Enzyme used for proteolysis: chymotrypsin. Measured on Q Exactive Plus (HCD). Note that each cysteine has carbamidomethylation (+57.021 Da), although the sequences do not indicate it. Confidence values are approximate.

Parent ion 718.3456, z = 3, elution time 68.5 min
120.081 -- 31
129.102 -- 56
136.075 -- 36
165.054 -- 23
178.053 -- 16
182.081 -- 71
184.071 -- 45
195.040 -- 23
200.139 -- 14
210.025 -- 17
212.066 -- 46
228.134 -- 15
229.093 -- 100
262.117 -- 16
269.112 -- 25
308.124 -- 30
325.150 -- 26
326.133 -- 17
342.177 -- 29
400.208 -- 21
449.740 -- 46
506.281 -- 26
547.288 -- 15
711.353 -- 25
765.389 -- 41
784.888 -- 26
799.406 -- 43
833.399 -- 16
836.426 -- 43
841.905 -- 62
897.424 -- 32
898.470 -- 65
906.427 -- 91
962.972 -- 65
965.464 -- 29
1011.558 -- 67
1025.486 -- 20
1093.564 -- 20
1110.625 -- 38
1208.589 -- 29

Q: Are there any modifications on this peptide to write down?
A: No, there is none to report.

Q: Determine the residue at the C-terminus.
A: Y = tyrosine.

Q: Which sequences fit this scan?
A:
1. NNLENFNVDKEAGERQIY (prob. 99%)

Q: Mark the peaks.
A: 120.081 [imm. F]; 136.075 [imm. Y]; 182.081 [y1+]; 200.139 [internal NL-CO]; 212.066 [b2-NH3+]; 228.134 [internal NL]; 229.093 [b2+]; 262.117 [internal NF]; 325.150 [b3-NH3+]; 342.177 [b3+]; 547.288 [y9++]; 711.353 [y12++]; 765.389 [y6+]; 784.888 [y13++]; 833.399 [y14-NH3++]; 836.426 [y7+]; 841.905 [y14++]; 897.424 [y15-H2O++]; 906.427 [y15++]; 962.972 [y16++]; 965.464 [y8+]; 1093.564 [y9+]; 1208.589 [y10+]

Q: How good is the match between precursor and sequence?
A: Error in ppm: -1.6 (calculated m/z 718.3468).

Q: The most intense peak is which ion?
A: m/z: 229.093 | Ion: b2+ | Description: the first 2 residues (NN), charge 1+